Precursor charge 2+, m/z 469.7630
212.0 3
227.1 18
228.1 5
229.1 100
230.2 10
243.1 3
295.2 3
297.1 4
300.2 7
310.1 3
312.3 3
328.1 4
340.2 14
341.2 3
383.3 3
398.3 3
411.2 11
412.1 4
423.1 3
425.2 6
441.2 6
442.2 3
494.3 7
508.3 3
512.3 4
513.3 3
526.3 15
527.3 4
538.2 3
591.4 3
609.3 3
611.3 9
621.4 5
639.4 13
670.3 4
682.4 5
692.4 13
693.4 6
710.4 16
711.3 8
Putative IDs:
1. TPTPEIAPL | 98%
Chemical formula: C43H71N9O14; Theoretical neutral mass: 937.5120 Da; Error: -0.6 ppm; Matched intensity: 56%; Precursor neutral mass: 937.511 Da; Cleavage: one end was not made by the enzyme; Order not fixed by the main ion series: T1-E5, I6-A7, P8-L9
Annotation: 229.1 [y2+] | 710.4 [b7+] | 526.3 [b5+] | 692.4 [b7-H2O+] | 639.4 [y6+ or b6+] | 611.3 [a6+] | 711.3 [b7+ 13C] | 693.4 [b7-H2O+ 13C] | 682.4 [a7+] | 527.3 [b5+ 13C] | 508.3 [b5-H2O+]

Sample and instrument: Source species: Arabidopsis thaliana. Experimental condition: genotype: DCS5 overexpression (YFP tag); treatment: immunoprecipitation bait DCS5 (YFP tag). Digestion of the proteins employed trypsin. The instrument was Orbitrap Fusion, and the fragmentation method was HCD. Low-resolution MS/MS; allow 0.5 m/z on fragment masses.